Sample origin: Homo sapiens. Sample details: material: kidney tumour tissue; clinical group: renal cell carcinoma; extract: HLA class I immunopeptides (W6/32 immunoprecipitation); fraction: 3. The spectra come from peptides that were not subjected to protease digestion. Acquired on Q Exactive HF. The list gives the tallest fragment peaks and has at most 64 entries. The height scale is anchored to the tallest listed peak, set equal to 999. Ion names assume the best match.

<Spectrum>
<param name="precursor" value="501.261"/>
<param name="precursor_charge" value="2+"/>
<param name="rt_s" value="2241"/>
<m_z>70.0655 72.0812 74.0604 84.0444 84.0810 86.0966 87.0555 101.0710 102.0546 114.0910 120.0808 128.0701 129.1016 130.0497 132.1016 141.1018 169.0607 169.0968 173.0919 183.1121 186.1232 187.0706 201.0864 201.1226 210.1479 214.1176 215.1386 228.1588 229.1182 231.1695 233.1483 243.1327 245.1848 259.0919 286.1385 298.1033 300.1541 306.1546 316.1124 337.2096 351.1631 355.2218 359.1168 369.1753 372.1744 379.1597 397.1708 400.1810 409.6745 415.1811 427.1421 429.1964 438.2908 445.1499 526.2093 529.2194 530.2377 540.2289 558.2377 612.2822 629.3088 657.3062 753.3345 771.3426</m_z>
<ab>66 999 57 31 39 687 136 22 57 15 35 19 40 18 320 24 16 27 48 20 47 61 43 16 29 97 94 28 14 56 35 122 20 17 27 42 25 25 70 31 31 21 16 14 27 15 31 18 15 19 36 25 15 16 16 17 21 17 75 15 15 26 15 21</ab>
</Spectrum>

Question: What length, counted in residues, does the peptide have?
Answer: It contains 9 residues.

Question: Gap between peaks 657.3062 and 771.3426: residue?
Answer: Here the gap is 114.0364, a match for asparagine (N) with its residue mass of 114.0429.

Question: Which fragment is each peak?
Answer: 72.08 (imm(V)), 86.10 (imm(L/I)), 132.10 (y(1)), 87.06 (imm(N)), 243.13 (b(2)), 214.12 (int. VN), 215.14 (a(2)), 558.24 (b(5)), 316.11 (int. EEG), 187.07 (int. EG), 102.05 (imm(E)), 231.17 (y(2)), 186.12 (int. VN-CO), 298.10 (int. EEG-H2O), 84.04 (imm(E-H2O)), 372.17 (b(3)), 286.14 (int. GEV), 657.31 (b(6)), 429.20 (b(4)), 771.34 (b(7)), 415.18 (int. EGEV), 400.18 (int. GEVN), 259.09 (int. EE), 540.23 (b(5)-H2O), 201.12 (int. EV-CO), 169.06 (int. EG-H2O), 753.33 (b(7)-H2O), 629.31 (a(6)), 114.09 (y(1)-H2O), 229.12 (int. EV)

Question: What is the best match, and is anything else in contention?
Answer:
#1 LEEGEVNVL [99%]

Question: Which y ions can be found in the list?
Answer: y1 and y2.

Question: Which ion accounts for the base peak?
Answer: The ion imm(V) accounts for m/z 72.0812: the immonium ion of valine.

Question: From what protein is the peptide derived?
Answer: E3 ubiquitin-protein ligase TRIM22 (TRIM22, Q8IYM9), residues 205 to 213.